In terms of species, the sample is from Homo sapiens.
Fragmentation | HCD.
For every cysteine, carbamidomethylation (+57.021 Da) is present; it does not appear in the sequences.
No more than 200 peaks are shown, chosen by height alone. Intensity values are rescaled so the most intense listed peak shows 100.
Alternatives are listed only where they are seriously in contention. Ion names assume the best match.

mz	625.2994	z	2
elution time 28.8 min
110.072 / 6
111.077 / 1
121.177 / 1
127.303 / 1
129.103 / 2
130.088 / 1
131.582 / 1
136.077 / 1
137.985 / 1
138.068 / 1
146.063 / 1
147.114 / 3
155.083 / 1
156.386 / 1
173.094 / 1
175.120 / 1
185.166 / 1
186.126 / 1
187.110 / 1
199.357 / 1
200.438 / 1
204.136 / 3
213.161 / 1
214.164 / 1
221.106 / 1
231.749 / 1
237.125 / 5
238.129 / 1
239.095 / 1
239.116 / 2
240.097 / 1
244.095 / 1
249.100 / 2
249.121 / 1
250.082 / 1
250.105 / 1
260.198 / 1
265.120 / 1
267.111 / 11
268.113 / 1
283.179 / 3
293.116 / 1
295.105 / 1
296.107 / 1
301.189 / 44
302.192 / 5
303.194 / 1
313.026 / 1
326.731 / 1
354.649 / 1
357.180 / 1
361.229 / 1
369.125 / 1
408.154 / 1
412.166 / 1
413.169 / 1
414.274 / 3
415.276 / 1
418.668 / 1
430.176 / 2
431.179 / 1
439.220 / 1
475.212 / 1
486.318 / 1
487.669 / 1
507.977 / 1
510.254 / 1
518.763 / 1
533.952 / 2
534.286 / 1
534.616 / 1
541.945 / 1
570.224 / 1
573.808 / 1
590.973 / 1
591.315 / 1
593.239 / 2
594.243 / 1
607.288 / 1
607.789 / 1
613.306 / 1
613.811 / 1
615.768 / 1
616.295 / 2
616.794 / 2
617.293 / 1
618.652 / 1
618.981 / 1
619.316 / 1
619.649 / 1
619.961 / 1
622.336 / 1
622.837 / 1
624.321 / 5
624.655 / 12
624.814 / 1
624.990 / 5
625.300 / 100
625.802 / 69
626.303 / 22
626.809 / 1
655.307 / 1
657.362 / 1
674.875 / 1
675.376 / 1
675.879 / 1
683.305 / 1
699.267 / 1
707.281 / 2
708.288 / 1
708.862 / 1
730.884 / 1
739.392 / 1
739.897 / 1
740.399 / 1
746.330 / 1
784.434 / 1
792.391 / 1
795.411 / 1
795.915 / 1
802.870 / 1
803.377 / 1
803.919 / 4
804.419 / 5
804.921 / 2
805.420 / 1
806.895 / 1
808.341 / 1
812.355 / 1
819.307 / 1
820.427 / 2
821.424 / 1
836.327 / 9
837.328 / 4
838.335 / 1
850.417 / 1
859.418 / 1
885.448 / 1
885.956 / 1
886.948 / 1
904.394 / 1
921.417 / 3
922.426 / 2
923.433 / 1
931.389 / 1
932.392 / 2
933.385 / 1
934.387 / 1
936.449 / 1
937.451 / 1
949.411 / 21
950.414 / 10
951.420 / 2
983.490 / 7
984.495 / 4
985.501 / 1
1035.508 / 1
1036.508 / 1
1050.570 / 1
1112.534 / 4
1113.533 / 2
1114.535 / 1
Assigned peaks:
147.114 → y1
204.136 → y2
301.189 → y3
414.274 → y4
657.362 → y6
820.427 → y7
983.490 → y8
1112.534 → y9
267.111 → b2
430.176 → b3
593.239 → b4
707.281 → b5
836.327 → b6
418.668 → b6 2+
949.411 → b7
475.212 → b7 2+
129.103 → y1-H2O
130.088 → y1-NH3
186.126 → y2-H2O
187.110 → y2-NH3
283.179 → y3-H2O
249.100 → b2-H2O
412.166 → b3-H2O
819.307 → b6-NH3
932.392 → b7-NH3
239.116 → a2
921.417 → a7
616.295 → precursor-H2O 2+
625.300 → precursor 2+
155.083 → internal PG
244.095 → internal NE
265.120 → internal EY-CO
293.116 → internal EY
357.180 → internal NEI
570.224 → internal EYYN
110.072 → imm(H)
136.077 → imm(Y)
111.077 → imm(H) 13C
250.105 → b2-H2O 13C
268.113 → b2 13C
302.192 → y3 13C
303.194 → y3 13C2
413.169 → b3-H2O 13C
415.276 → y4 13C
431.179 → b3 13C
594.243 → b4 13C
616.794 → precursor-H2O 2+ 13C
617.293 → precursor-H2O 2+ 13C2
625.802 → precursor 2+ 13C
626.303 → precursor 2+ 13C2
626.809 → precursor 2+ 13C3
708.288 → b5 13C
821.424 → y7 13C
837.328 → b6 13C
838.335 → b6 13C2
922.426 → a7 13C
923.433 → a7 13C2
950.414 → b7 13C
951.420 → b7 13C2
984.495 → y8 13C
985.501 → y8 13C2
1113.533 → y9 13C
1114.535 → y9 13C2
Top hit: HEYYNEIPGK
Estimated probability: 99%
Mods: none; Elemental formula: C57H80N14O18; Calculated mass: 1248.5775 Da; Cleavages seen: 9 of 9; Taxon: Homo sapiens; Measured neutral mass: 1248.584 Da; Stretches of unproven order: none